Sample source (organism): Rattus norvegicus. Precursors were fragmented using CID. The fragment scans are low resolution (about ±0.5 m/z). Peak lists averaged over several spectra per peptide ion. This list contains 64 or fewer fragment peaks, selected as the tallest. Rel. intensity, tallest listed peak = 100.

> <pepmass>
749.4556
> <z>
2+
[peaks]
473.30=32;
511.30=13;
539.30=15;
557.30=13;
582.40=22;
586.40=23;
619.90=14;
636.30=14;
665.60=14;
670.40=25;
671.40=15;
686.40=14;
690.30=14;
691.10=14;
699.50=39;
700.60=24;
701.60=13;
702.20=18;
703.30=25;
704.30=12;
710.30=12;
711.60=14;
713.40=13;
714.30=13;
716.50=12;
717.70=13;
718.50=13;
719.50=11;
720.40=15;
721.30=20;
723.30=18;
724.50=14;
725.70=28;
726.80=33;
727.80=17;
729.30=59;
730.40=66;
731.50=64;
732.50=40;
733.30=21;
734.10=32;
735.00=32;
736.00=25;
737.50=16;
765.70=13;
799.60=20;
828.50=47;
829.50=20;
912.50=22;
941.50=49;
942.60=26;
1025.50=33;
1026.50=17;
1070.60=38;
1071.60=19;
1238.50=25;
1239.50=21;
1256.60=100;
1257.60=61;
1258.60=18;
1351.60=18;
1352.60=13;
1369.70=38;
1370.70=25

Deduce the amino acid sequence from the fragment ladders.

With m/z 749.4556 and charge 2+, the precursor has a neutral mass of 1496.897 Da.

From a start of water plus a proton (19.018), the y ions read from the C-terminal end:
y 473.30: +454.28 = a gap, left open
y 586.40: +113.10 = L/I
y 699.50: +113.10 = L/I
y 828.50: +129.00 = E
y 941.50: +113.00 = L/I
y 1070.60: +129.10 = E
y 1256.60: +186.00 = W
y 1369.70: +113.10 = L/I
From the last y ion to the whole peptide (MH+): 128.20 = K/Q

Stepping through the b ions from the N-terminus, beginning from a proton (1.007):
b 557.30: +556.29 = a gap, left open
b 670.40: +113.10 = L/I
b 912.50: +242.10 = a gap (could be E + L/I, or K/Q + N, in either order)
b 1025.50: +113.00 = L/I
Remainder from the last b ion to MH+ minus water: 454.39 = a gap, left open

So far the sequence reads (K/Q)LWELELL{454.28}, with masses in place of the unread parts. Mass does not tell L from I, so L stands for either.

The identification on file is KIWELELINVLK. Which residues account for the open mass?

- NVLK: calculated 454.290, observed 454.28
The peptide's calculated mass is 1496.897 Da.

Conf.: confident, 99%
Annotated peaks: 1256.60 y10; 1257.60 y10 isotope; 941.50 y8; 828.50 y7; 699.50 y6; 1369.70 y11; 1070.60 y9; 1025.50 b8; 473.30 y4; 942.60 y8 isotope; 1370.70 y11 isotope; 670.40 b5; 586.40 y5; 912.50 b7; 829.50 y7 isotope; 1071.60 y9 isotope; 1026.50 b8 isotope; 539.30 b4-H2O; 557.30 b4